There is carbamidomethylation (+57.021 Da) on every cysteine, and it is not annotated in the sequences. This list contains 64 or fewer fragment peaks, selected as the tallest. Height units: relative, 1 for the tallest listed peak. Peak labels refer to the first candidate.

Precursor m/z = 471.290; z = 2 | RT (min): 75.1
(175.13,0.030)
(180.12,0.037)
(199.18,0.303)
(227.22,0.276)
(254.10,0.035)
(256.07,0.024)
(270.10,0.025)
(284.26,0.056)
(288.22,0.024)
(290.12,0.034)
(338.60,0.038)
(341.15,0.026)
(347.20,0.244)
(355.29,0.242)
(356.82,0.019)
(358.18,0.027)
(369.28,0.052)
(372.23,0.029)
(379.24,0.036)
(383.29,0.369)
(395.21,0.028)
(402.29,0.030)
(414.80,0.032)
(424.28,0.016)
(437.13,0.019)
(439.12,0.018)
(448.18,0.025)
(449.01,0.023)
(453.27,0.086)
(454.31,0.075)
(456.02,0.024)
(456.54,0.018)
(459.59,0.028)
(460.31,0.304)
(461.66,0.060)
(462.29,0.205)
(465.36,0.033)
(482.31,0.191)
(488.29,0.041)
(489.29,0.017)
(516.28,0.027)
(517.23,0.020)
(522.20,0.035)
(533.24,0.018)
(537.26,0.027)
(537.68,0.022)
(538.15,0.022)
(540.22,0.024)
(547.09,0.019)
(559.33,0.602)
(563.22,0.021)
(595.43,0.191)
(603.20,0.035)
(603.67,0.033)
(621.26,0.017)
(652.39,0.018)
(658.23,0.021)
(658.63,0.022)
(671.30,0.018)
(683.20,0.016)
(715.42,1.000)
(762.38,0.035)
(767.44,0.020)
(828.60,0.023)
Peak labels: y1+ +R 175.13; y2+ +D 290.12; y3+ +G 347.20; y4+ +I 460.31; y5+ +V 559.33; y7+ +GV 715.42; y7++ 358.18; y8+ +L 828.60; y8++ 414.80; b2+ +LL 227.22; b3+ +G 284.26; b4+ +V 383.29; b5+ +V 482.31; b6+ +I 595.43; b8+ +GD 767.44; a2+ 199.18; a4+ 355.29; precursor-H2O++ 462.29
Potential peptides:
1) LLGVVIGDR, 99%
Modifications: none
Formula: C42H76N12O12
Monoisotopic mass: 940.5706 Da
Matched intensity: 76%
Bond coverage: 8 of 8
Species: Prymnesium parvum
Order not fixed by the main ion series: none

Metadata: The biological source of the sample is Prymnesium parvum. Peptides were produced with trypsin as the protease. For these measurements the instrument was Orbitrap Fusion and fragmentation was done by CID. Fragments were measured at unit resolution, so match them within 0.5 m/z.